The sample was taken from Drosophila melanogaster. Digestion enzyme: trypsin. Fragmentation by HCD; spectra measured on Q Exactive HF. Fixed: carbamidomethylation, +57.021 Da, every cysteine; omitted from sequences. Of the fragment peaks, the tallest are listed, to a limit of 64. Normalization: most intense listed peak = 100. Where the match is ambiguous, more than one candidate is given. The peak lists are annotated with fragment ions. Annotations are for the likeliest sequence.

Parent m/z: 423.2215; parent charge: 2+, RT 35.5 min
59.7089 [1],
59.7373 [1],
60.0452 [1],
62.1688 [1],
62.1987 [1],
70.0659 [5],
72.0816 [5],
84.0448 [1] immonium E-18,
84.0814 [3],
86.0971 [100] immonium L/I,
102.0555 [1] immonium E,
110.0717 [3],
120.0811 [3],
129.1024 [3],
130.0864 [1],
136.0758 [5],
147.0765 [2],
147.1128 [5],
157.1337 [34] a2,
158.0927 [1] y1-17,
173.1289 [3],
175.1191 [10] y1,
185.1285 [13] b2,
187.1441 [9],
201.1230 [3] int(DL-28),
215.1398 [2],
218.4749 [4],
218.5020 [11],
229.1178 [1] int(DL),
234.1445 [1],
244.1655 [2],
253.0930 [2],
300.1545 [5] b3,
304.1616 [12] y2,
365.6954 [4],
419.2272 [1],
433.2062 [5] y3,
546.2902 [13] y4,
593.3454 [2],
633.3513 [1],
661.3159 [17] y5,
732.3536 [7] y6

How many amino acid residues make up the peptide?
It has 7 residues.

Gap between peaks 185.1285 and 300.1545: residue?
The separation is 115.0260, consistent with aspartate (D) at residue mass 115.0269.

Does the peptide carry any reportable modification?
No.

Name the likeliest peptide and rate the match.
LADLEER (prob. 99%)

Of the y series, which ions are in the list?
y1, y2, y3, y4, y5 and y6.

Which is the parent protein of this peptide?
Small ribosomal subunit protein uS9m (mRpS9, Q8SXF0), residues 171 to 177.

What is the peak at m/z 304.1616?
m/z 304.1616 = y2; the last 2 residues (ER), charge 1+.

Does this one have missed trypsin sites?
None were missed.